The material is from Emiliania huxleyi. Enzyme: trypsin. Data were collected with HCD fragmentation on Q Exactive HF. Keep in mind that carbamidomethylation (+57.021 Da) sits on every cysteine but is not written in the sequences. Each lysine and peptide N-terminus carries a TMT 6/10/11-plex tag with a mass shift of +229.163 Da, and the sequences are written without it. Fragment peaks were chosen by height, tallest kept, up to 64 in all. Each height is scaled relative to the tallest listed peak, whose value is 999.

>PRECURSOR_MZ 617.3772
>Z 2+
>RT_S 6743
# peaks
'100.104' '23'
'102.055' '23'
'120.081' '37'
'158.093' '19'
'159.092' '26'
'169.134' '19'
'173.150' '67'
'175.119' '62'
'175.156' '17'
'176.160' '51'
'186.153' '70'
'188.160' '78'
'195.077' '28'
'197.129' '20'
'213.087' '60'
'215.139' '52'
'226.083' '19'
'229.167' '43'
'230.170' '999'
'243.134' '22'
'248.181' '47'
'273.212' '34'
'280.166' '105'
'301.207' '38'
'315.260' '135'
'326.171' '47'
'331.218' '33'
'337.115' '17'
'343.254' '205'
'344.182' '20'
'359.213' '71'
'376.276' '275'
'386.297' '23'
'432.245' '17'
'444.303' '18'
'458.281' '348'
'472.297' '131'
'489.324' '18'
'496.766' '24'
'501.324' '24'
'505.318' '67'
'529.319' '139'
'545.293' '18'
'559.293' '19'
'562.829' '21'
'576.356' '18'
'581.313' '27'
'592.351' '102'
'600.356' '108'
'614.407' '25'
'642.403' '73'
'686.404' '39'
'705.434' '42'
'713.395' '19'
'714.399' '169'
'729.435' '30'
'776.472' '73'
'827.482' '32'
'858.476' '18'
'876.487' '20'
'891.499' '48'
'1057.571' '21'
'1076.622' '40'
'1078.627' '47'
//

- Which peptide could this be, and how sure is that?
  {"LDALSEK": "99%"}

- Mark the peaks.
  imm. E (102.06), intact tag (230.17), a1 (315.26), b1 (343.25), y1 (376.28), b2 (458.28), a3 (501.32), y2 (505.32), b3 (529.32), y3 (592.35), a4 (614.41), b4 (642.40), y4 (705.43), b5 (729.44), y5 (776.47), b6 (858.48), y6 (891.50)